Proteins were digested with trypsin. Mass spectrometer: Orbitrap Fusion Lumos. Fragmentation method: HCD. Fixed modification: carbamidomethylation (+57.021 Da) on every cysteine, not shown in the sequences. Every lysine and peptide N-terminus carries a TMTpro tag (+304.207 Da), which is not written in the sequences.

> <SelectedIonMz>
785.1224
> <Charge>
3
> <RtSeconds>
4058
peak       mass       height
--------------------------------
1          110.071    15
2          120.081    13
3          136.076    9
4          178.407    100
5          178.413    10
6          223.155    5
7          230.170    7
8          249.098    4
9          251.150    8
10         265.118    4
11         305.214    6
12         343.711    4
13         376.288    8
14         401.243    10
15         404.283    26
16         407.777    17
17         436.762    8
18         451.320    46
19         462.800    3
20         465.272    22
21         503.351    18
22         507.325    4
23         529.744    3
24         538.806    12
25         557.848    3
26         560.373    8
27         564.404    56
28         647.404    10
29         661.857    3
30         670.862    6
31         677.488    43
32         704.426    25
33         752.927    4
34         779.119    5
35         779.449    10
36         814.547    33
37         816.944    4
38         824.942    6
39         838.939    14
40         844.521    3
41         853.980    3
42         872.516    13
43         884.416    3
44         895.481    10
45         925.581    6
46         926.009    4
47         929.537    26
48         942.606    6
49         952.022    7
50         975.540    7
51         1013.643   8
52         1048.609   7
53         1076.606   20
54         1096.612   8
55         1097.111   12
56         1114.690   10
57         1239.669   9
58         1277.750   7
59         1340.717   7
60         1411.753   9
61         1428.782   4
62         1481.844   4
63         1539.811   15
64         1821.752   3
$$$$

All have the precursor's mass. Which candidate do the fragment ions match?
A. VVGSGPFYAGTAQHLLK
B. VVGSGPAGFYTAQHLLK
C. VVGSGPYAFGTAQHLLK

(B)
b and y ion matches: 25 for A, 30 for B and 25 for C.

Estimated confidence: almost certain
Peak identities: imm(H) = 110.071; imm(F) = 120.081; imm(Y) = 136.076; int. HL-CO = 223.155; int. HL = 251.150; int. YT = 265.118; whole tag = 305.214; a1 = 376.288; b1 = 404.283; y4^2 = 407.777; y1 = 451.320; b2 = 503.351; y6^2 = 507.325; y7^2 = 557.848; b3 = 560.373; y2 = 564.404; b4 = 647.404; y3 = 677.488; b5 = 704.426; parent-H2O^3 = 779.119; parent-NH3^3 = 779.449; y4 = 814.547; b14^2 = 838.939; a7 = 844.521; y13^2 = 853.980; b7 = 872.516; b15^2 = 895.481; y5-NH3 = 925.581; y15^2 = 926.009; b8 = 929.537; y5 = 942.606; b16^2 = 952.022; y16^2 = 975.540; y6 = 1013.643; a9 = 1048.609; b9 = 1076.606; y7 = 1114.690; b10 = 1239.669; y8 = 1277.750; b11 = 1340.717; b12 = 1411.753; y10 = 1481.844; b13 = 1539.811